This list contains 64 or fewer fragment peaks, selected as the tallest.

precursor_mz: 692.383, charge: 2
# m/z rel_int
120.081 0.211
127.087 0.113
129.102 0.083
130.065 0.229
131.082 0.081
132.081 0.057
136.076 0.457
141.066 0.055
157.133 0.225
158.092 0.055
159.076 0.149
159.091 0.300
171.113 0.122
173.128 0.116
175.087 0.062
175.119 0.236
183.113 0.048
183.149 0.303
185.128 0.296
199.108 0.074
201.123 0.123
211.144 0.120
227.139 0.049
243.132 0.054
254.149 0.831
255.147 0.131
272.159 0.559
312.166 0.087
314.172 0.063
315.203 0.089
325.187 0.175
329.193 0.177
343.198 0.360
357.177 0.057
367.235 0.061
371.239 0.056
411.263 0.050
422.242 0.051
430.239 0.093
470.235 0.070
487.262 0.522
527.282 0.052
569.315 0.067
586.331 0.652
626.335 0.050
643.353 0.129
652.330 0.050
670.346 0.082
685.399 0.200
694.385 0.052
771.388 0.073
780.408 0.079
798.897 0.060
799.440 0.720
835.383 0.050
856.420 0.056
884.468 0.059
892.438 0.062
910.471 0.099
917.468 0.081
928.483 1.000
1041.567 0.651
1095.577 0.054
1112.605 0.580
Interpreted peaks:
131.082	a2
141.066	b2-H2O
157.133	int. IA-CO
158.092	y1-NH3
159.076	b2
173.128	int. SI-CO
175.119	y1
183.113	int. SI-H2O
185.128	int. IA
201.123	int. SI
243.132	int. LE
254.149	b3-H2O
255.147	y2-NH3
272.159	b3
312.166	y3-NH3
314.172	int. ALE
315.203	a4
325.187	b4-H2O
329.193	y3
343.198	b4
357.177	int. LEN
430.239	y4
470.235	y5-NH3
487.262	y5
586.331	y6
685.399	y7
799.440	y8
910.471	y9-H2O
928.483	y9
1041.567	y10
1095.577	b12-NH3
Interpretation: ASIALENVVGTGPR - very high
PTMs: none | Explained intensity: 67% | Backbone bonds with an ion: 11 of 13 | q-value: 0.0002 | Order not shown by the fragments: A1-S2, G12-P13

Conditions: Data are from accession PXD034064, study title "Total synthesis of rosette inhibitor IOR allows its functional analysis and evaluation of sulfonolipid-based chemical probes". The digest was prepared with trypsin.